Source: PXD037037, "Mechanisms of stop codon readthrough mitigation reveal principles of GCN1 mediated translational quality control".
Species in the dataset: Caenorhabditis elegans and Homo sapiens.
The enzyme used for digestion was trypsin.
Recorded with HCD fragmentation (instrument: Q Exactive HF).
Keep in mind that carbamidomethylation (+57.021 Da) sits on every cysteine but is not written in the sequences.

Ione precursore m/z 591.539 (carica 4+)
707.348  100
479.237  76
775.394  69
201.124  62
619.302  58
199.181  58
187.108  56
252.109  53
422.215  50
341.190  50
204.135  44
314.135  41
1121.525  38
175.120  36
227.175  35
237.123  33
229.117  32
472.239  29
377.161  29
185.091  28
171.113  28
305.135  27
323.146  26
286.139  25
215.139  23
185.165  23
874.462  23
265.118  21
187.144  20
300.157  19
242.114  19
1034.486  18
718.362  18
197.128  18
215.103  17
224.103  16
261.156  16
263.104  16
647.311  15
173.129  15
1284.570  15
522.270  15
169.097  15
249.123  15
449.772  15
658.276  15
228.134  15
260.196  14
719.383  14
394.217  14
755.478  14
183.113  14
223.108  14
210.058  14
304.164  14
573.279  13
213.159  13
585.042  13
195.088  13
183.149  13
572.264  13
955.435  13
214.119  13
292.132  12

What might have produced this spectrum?
- HNAVGIDLGTTYSCVGVFMHGK (99%)

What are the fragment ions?
204.135: y2, 341.190: y3, 472.239: y4, 619.302: y5, 775.394: y7, 874.462: y8, 1034.486: y9, 1121.525: y10, 252.109: b2, 323.146: b3, 422.215: b4, 479.237: b5, 707.348: b7, 187.108: y2-NH3, 305.135: b3-H2O, 394.217: a4, 171.113: int AV, 195.088: int HG, 201.124: int ID-CO, 228.134: int AVG, 229.117: int ID, 237.123: int TY-CO, 265.118: int TY, 286.139: int GID, 304.164: int GVF

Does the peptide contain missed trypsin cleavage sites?
Zero.